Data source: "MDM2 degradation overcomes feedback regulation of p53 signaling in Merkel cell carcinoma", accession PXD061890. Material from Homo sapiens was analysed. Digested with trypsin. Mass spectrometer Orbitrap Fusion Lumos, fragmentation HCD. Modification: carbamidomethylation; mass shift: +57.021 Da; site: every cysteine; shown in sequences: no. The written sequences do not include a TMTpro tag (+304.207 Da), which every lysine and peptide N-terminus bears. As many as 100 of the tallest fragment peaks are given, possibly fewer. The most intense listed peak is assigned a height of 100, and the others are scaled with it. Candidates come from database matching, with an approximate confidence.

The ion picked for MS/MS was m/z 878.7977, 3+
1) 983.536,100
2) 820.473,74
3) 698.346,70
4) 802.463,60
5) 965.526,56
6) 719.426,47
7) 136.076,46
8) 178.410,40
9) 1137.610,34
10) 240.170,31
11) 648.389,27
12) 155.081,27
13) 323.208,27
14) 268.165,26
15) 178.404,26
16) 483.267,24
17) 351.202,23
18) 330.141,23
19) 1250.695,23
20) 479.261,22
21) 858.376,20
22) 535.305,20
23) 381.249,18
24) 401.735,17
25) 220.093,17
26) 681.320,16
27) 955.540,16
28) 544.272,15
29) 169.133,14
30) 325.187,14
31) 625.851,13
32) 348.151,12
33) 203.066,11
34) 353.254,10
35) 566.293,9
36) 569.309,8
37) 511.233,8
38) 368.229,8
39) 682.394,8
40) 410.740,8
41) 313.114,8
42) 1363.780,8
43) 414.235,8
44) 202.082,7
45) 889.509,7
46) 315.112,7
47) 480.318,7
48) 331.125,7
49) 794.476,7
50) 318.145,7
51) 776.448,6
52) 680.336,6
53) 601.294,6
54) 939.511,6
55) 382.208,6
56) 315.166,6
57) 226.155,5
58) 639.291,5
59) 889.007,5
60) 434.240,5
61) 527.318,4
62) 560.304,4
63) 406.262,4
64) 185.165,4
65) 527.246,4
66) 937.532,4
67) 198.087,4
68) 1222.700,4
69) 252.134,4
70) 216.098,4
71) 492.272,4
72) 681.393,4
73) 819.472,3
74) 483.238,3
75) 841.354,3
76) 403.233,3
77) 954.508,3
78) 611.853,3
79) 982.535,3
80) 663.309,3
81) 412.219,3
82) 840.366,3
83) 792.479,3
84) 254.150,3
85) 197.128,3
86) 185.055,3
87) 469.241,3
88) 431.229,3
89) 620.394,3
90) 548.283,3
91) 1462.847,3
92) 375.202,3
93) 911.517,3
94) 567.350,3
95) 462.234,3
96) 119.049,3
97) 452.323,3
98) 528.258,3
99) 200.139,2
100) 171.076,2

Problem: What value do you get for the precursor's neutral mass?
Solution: The neutral mass is 2633.371 Da, from (m/z − 1.00728) × 3.

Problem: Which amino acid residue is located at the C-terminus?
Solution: The residue is asparagine (N).

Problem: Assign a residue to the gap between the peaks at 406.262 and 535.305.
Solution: The observed gap, 129.043, agrees with the residue mass of glutamate (E), 129.043.

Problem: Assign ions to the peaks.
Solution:
y2: 220.093
y3: 348.151
y5: 544.272
y6: 601.294
y7: 698.346
y8: 858.376
b1: 406.262
b2: 535.305
b3: 648.389
b4: 719.426
b5: 820.473
b6: 983.536
b8: 1137.610
b9: 1250.695
b10: 1363.780
b11: 1462.847
y2-H2O: 202.082
y2-NH3: 203.066
y3-H2O: 330.141
y3-NH3: 331.125
y5-NH3: 527.246
y7-H2O: 680.336
y7-NH3: 681.320
y8-H2O: 840.366
y8-NH3: 841.354
b5-H2O: 802.463
b6-H2O: 965.526
a3: 620.394
a5: 792.479
a6: 955.540
a9: 1222.700
internal PG: 155.081
internal PV-CO: 169.133
internal PV: 197.128
internal QS-H2O: 198.087
internal QS: 216.098
internal PGP: 252.134
internal GPV: 254.150
internal PGI: 268.165
internal CPG: 315.112
internal SNI: 315.166
internal YPG: 318.145
internal PVQ: 325.187
internal PGPV: 351.202
internal PGII: 381.249
internal GPVQ: 382.208
internal PVQS: 412.219
internal IVSN: 414.235
internal YPGI: 431.229
internal PGPVQ: 479.261
internal PGIIV: 480.318
internal PGPVQS: 566.293
internal PGIIVS: 567.350
immonium Y: 136.076

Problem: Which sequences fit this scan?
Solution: TELATYPGIIVSNICPGPVQSN
Certainty: 99%

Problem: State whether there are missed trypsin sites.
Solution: None were missed.

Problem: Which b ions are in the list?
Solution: b1, b2, b3, b4, b5, b6, b8, b9, b10 and b11.

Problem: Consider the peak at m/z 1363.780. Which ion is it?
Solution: The annotation at m/z 1363.780 is b10, which stands for the first 10 residues (TELATYPGII), charge 1+.

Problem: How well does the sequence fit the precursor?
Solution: The deviation from the calculated m/z of 878.7971 is +0.7 ppm.